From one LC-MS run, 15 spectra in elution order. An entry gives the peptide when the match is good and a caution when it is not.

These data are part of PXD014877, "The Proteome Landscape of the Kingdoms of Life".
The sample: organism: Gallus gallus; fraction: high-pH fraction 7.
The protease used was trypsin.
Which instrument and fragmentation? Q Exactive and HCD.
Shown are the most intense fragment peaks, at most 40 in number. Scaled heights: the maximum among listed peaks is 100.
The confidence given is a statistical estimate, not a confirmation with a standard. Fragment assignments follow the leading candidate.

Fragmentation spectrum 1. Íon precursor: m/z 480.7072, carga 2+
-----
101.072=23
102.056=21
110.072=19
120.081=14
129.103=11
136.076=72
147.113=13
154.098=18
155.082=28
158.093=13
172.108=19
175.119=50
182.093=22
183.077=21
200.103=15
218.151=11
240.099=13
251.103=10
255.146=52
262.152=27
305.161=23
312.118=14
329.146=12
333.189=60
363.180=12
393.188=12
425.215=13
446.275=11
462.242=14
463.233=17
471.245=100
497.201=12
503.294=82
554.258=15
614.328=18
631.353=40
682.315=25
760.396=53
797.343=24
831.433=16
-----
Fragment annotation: 101.07 is imm Q, 102.06 is imm E, 136.08 is imm Y, 158.09 is y(1)-NH3+, 175.12 is y(1)+, 251.10 is a(2)+, 262.15 is y(2)+, 425.22 is y(3)+, 554.26 is y(4)+, 682.32 is y(5)+, 797.34 is y(6)+
Hits:
* YDQEYSR 0.95
Mods: none
Monoisotopic mass: 959.3985 Da
From protein: Pre-mRNA-splicing factor CWC22 homolog (CWC22, Q5ZKA3)

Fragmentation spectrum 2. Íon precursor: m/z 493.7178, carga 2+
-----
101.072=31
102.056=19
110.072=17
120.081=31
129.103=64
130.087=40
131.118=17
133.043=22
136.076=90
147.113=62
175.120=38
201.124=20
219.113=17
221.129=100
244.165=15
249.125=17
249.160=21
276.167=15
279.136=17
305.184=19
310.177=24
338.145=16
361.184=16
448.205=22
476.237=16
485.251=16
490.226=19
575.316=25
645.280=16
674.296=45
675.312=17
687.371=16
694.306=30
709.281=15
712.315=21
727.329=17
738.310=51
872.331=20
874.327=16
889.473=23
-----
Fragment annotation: 102.06 is imm E, 120.08 is imm F, 175.12 is y(1)+, 221.13 is a(2)+, 249.13 is b(2)+, 361.18 is y(3)+, 490.23 is y(4)+, 738.31 is y(6)+
Hits:
* TFTM[Oxidation]EGER 0.60

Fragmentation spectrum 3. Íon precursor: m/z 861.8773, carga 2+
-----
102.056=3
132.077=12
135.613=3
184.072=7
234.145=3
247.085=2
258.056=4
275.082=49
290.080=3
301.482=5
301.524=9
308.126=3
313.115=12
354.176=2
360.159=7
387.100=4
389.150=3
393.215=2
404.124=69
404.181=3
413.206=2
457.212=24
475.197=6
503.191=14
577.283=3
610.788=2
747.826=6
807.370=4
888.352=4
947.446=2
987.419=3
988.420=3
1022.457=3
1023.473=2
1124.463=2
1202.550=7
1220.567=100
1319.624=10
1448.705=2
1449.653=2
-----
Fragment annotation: 102.06 is imm E, 234.15 is y(2)+, 247.09 is a(2)+, 258.06 is b(2)-NH3+, 275.08 is b(2)+, 290.08 is internal C[Carbamidomethyl]E, 387.10 is b(3)-NH3+, 389.15 is internal C[Carbamidomethyl]EV, 404.12 is b(3)+, 475.20 is a(4)+, 503.19 is b(4)+, 577.28 is y(5)+, 610.79 is y(11)++, 807.37 is y(7)+, 1022.46 is y(9)+, 1202.55 is y(11)-H2O+, 1220.57 is y(11)+, 1319.62 is y(12)+
Hits:
* NC[Carbamidomethyl]EVPTSQTEEDVSK 0.98
Mods: carbamidomethylation on C2
Monoisotopic mass: 1721.7414 Da
From protein: Zinc finger RANBP2-type containing 3 (ZRANB3, A0A8V0ZAH5)

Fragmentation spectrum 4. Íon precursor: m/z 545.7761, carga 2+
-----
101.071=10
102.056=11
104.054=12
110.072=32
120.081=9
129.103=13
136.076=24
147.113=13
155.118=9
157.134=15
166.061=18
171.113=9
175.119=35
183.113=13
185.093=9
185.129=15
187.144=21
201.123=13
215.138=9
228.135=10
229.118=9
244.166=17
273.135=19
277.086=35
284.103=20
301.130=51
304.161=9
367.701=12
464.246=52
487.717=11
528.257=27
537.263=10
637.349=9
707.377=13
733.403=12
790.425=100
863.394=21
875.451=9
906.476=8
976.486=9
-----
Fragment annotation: 104.05 is imm M, 110.07 is imm H, 136.08 is imm Y, 175.12 is y(1)+, 183.11 is internal VT-H2O, 187.14 is internal TL-CO, 201.12 is internal VT, 215.14 is internal TL, 273.14 is a(2)+, 301.13 is b(2)+, 464.25 is y(8)++, 537.26 is precursor-NH3++, 733.40 is y(6)+, 790.43 is y(7)+
Hits:
* YHGNVTLMR 0.80

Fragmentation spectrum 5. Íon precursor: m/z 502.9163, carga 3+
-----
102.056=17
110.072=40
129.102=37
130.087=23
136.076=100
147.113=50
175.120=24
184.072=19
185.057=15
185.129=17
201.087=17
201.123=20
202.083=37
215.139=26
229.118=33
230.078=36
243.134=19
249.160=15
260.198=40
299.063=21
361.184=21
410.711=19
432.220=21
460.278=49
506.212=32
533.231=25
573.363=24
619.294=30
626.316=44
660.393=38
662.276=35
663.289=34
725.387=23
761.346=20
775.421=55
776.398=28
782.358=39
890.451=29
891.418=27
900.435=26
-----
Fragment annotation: 102.06 is imm E, 129.10 is y(1)-H2O+, 130.09 is y(1)-NH3+, 136.08 is imm Y, 147.11 is y(1)+, 506.21 is y(4)+, 619.29 is y(5)+, 626.32 is b(6)+, 725.39 is b(7)+, 782.36 is y(6)+
Hits:
* KAEPEAVYIDEDK 0.90
Mods: none
Monoisotopic mass: 1505.7250 Da
From protein: Signal transducing adapter molecule 2 (STAM2, O93436)
Likely interfering peptide: NDDSLAEIK (2+, m/z 502.75): 230.08 is b(2)+, 260.20 is y(2)+, 460.28 is y(4)+, 573.36 is y(5)+, 660.39 is y(6)+, 775.42 is y(7)+, 890.45 is y(8)+

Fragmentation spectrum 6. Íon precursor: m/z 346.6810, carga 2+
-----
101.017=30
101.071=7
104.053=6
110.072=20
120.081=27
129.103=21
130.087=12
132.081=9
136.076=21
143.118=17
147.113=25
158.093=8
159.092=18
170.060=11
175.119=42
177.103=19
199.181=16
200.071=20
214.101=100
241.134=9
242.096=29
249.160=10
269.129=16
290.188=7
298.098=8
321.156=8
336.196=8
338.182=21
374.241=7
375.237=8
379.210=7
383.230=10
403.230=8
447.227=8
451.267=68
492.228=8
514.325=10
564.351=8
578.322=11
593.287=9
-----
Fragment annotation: none made
Hits: not identified

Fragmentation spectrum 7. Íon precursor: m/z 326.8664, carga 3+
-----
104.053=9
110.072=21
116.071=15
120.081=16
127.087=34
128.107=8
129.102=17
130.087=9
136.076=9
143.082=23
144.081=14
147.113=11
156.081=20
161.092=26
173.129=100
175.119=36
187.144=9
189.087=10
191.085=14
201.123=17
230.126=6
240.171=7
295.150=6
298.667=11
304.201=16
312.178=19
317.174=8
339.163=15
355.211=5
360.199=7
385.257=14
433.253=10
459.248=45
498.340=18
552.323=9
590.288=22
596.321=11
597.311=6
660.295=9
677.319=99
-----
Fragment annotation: 110.07 is imm H, 175.12 is y(1)+, 298.67 is y(5)++, 355.21 is y(6)++, 360.20 is y(3)+, 433.25 is y(8)++, 596.32 is y(5)+
Hits:
* LGVLHVGQR 0.80

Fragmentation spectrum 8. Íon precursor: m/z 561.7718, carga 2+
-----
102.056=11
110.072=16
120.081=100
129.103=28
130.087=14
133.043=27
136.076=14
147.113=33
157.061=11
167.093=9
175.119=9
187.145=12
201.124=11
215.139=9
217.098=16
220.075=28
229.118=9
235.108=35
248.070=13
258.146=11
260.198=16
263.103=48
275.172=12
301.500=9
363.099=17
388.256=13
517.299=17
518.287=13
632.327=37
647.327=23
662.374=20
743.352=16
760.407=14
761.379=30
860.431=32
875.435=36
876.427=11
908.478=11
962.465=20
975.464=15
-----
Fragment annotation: 102.06 is imm E, 120.08 is imm F, 129.10 is y(1)-H2O+, 130.09 is y(1)-NH3+, 147.11 is y(1)+, 201.12 is internal VE-CO, 229.12 is internal VE, 235.11 is a(2)+, 258.15 is y(2)-NH3+, 263.10 is b(2)+, 275.17 is y(2)+, 388.26 is y(3)+, 517.30 is y(4)+, 632.33 is y(5)+, 743.35 is y(6)-H2O+, 860.43 is y(7)+, 975.46 is y(8)+
Hits:
* FDVEDEIQK 0.99
Mods: none
Monoisotopic mass: 1121.5241 Da
From protein: GCN1 activator of EIF2AK4 (GCN1, A0A8V0ZCN4)
Likely interfering peptide: C[Carbamidomethyl]SDLEEELK (2+, m/z 561.75): 248.07 is b(2)+, 260.20 is y(2)+, 363.10 is b(3)+, 647.33 is y(5)+, 760.41 is y(6)+, 875.44 is y(7)+, 962.47 is y(8)+

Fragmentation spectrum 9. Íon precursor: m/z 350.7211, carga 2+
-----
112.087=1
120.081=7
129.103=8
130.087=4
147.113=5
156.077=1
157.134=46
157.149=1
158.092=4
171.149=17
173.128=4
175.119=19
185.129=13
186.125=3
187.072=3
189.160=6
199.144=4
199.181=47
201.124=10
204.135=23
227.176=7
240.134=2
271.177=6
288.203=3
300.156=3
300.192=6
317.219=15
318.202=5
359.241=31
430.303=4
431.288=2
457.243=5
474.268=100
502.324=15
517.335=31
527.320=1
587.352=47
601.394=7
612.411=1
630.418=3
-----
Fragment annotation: none made
Hits: none found

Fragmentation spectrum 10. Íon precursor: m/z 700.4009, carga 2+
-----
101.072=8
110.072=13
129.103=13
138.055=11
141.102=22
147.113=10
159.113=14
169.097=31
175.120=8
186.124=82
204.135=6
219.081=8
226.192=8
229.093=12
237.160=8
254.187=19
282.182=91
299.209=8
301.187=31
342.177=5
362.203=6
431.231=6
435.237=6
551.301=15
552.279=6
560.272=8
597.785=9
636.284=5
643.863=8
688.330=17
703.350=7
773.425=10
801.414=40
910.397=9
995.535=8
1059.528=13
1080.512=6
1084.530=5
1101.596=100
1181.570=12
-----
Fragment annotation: none made
Hits: no reliable match

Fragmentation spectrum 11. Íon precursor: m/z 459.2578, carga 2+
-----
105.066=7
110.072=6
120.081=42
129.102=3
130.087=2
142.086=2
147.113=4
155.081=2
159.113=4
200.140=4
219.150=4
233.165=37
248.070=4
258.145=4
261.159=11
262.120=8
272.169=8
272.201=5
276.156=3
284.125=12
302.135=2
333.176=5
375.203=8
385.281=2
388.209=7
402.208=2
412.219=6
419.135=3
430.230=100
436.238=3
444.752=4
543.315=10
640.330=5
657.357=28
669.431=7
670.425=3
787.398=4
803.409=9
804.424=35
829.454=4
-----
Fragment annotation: 120.08 is imm F, 129.10 is y(1)-H2O+, 130.09 is y(1)-NH3+, 147.11 is y(1)+, 155.08 is internal PG, 233.17 is a(2)+, 258.15 is y(2)-H2O+, 261.16 is b(2)+, 262.12 is internal FN, 276.16 is y(2)+, 284.13 is internal PGE, 333.18 is y(3)+, 375.20 is b(3)+, 412.22 is y(4)-H2O+, 430.23 is y(4)+, 543.32 is y(5)+, 640.33 is y(6)-NH3+, 657.36 is y(6)+, 787.40 is y(7)-NH3+, 804.42 is y(7)+
Hits:
* IFNIPGEK 0.99
Mods: none
Monoisotopic mass: 916.5018 Da

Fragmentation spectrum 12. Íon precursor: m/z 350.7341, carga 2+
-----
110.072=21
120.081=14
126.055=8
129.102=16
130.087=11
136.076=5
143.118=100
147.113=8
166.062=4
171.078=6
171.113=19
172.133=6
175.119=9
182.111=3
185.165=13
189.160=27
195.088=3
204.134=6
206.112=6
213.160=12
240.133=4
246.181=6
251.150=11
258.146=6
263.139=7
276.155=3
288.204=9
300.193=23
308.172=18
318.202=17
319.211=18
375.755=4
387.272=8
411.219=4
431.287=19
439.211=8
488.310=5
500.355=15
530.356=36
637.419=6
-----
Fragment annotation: none made
Hits: unknown

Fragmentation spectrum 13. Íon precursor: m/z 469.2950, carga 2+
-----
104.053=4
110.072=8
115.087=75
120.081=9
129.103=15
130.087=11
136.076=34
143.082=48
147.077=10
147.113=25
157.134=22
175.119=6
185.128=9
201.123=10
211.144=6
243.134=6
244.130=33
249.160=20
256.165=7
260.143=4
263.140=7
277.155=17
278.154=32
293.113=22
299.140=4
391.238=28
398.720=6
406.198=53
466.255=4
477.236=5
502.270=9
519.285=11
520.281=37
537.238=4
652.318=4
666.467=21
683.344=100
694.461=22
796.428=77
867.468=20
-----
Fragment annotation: none made
Hits: no peptide assigned

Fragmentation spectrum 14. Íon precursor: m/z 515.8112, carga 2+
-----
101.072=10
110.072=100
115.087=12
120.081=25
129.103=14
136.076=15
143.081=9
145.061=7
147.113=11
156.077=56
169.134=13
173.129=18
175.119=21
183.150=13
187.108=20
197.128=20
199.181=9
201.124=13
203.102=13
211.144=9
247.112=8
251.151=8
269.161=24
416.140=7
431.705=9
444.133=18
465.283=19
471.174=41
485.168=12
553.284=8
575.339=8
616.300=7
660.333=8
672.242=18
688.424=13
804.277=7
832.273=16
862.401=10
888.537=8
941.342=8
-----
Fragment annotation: none made
Hits: no confident match

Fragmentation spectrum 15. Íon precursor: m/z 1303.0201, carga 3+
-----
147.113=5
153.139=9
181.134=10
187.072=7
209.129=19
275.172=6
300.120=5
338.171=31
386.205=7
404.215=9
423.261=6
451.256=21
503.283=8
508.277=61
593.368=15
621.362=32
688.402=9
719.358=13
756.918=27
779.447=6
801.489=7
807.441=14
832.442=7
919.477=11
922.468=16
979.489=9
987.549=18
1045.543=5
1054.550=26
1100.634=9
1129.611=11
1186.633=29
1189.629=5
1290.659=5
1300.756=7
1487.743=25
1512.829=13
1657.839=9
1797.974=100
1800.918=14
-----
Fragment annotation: none made
Hits: unassigned